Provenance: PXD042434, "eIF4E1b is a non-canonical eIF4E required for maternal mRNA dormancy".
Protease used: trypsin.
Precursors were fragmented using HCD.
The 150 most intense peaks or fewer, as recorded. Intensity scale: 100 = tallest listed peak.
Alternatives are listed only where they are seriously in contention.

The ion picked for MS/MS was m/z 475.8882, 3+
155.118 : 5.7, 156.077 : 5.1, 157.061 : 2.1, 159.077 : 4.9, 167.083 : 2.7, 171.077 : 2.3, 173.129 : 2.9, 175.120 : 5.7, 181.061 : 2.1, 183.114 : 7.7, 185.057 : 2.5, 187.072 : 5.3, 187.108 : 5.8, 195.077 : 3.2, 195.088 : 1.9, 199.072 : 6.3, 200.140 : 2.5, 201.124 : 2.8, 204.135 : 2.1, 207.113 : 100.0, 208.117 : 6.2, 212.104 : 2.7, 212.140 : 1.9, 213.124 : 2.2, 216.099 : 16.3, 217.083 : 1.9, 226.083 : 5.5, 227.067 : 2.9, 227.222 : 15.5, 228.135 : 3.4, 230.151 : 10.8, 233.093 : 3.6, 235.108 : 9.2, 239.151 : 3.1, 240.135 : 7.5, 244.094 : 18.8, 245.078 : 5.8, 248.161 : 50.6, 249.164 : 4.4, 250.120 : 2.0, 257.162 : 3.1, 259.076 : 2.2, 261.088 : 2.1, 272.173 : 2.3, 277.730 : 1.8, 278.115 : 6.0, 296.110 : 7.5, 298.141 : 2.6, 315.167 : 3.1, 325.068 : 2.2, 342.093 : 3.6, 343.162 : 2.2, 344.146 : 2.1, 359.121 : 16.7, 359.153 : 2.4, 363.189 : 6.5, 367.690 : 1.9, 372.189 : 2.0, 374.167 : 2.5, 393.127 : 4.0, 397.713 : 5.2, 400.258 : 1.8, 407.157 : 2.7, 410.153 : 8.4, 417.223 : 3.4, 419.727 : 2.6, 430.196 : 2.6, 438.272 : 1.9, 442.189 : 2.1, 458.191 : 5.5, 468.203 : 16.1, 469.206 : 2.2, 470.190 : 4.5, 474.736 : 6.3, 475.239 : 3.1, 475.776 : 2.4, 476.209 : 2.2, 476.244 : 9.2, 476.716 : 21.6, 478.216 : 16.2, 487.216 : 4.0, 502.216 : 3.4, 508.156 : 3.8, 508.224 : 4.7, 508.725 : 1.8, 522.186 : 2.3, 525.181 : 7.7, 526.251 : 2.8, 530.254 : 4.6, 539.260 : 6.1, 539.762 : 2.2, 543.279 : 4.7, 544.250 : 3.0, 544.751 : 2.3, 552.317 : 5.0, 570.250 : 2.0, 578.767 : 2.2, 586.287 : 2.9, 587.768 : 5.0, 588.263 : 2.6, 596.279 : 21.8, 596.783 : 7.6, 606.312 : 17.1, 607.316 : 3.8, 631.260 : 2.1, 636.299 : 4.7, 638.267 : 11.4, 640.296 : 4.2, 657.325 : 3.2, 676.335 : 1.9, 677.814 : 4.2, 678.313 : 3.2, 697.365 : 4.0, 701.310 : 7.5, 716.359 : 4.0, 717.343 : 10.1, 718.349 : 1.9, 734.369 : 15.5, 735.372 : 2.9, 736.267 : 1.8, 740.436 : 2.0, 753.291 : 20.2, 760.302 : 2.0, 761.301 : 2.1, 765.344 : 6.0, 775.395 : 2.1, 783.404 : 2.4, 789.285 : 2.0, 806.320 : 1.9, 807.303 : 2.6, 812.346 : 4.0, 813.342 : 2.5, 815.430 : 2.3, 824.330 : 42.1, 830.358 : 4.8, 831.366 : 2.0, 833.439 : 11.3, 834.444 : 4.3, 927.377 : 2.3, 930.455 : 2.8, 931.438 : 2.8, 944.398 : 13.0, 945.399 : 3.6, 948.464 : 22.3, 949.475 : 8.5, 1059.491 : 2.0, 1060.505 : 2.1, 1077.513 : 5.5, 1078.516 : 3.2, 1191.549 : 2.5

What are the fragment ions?
y2 248.16, y3 363.19, y4 478.22, y5 606.31, y6 734.37, y6²⁺ 367.69, y7 833.44, y7²⁺ 417.22, y8 948.46, y9 1077.51, y9²⁺ 539.26, y10 1191.55, y10²⁺ 596.28, y11²⁺ 677.81, b2 235.11, y2-H2O 230.15, y6-H2O 716.36, y6-NH3 717.34, y7-H2O 815.43, y8-H2O 930.46, y8-NH3 931.44, y9-H2O 1059.49, y9-H2O²⁺ 530.25, y10-NH3²⁺ 587.77, a2 207.11, int(DT-H2O) 199.07, int(VQ-CO) 200.14, int(NE-CO) 216.10, int(DT) 217.08, int(NE-H2O) 226.08, int(ED-H2O) 227.07, int(VQ) 228.14, int(NE) 244.09, int(ED) 245.08, int(YN-CO) 250.12, int(QK) 257.16, int(YN) 278.12, int(DVQ) 343.16, int(EDV) 344.15, int(NED) 359.12, int(QKD) 372.19, int(YNE) 407.16, int(NEDV) 458.19, int(QKDD) 487.22, int(YNED) 522.19, a2 iso1 208.12, y2 iso1 249.16, y9²⁺ iso1 539.76, y10²⁺ iso1 596.78, y5 iso1 607.32, y11²⁺ iso1 678.31, y6-NH3 iso1 718.35, y6 iso1 735.37, y7 iso1 834.44, y8 iso1 949.48, y9 iso1 1078.52

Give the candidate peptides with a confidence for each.
AYNEDVQKDDTK
Probability correct: 0.99

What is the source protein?
Sodium/potassium-transporting ATPase subunit beta (atp1b1a, Q6NYH5), residues 110 to 121.

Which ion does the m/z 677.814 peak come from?
The m/z 677.814 peak is y11²⁺, meaning the last 11 residues (YNEDVQKDDTK), charge 2+.

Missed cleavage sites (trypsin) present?
Cleavage did not occur after K8; the total is 1.

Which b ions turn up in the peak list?
b2.